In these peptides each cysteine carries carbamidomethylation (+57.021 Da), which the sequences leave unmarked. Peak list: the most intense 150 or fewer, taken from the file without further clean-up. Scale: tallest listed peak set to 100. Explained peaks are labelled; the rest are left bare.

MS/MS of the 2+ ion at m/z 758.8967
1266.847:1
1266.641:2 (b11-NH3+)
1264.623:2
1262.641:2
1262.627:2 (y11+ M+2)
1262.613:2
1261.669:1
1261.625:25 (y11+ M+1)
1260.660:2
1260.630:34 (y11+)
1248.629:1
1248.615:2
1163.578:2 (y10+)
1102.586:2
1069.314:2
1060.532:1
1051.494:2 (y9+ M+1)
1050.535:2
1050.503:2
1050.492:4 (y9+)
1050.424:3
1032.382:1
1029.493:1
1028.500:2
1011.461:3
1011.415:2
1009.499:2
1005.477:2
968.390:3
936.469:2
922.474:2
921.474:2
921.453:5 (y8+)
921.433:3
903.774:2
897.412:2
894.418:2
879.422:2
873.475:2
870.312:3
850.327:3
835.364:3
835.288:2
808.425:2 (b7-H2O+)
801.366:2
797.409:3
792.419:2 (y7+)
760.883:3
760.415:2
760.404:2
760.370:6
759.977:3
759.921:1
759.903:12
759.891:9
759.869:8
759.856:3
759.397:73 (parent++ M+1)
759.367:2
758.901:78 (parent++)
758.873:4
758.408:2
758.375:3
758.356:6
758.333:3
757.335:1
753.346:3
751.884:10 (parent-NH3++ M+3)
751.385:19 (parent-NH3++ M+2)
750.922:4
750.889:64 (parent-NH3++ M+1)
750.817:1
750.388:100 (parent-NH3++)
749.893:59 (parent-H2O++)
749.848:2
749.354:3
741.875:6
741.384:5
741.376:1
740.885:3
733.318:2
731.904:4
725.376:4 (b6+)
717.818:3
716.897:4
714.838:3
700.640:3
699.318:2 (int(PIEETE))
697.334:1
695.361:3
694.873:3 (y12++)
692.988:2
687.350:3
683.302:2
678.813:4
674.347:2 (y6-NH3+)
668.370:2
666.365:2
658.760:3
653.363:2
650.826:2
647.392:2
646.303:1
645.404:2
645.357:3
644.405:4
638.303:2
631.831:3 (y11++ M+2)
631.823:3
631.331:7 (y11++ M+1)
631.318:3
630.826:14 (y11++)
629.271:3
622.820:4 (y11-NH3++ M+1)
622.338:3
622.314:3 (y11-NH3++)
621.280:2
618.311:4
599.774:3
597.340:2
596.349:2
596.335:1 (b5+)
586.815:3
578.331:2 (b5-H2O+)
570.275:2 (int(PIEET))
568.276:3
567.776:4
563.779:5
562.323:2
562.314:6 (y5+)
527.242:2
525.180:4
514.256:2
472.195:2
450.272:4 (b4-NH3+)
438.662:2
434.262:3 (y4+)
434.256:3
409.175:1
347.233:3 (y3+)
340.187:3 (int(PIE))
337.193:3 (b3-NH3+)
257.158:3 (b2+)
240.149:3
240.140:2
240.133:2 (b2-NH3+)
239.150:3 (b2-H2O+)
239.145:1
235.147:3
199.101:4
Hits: {"QKPIEETEQSISK": "99%"}
Modifications: none
Elemental formula: C64H109N17O25
Precursor error: +0.5 ppm
Share of listed intensity explained: 65%
Backbone bonds with an ion: 9 of 12
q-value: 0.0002
From protein: DUF362 domain-containing protein (NEF87_004560, A0ABY6HXY1)
Location: 20-32
Species: Candidatus Lokiarchaeum
Measured neutral mass: 1515.779 Da

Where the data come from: The sample analysed here came from Candidatus Lokiarchaeum ossiferum. The sample: material: formaldehyde-crosslinked cell lysate; treatment: anti-Lokiactin antibody pull-down; extract: immunoprecipitation, on-bead digest. The protease used was trypsin. Note that the instrument was timsTOF HT.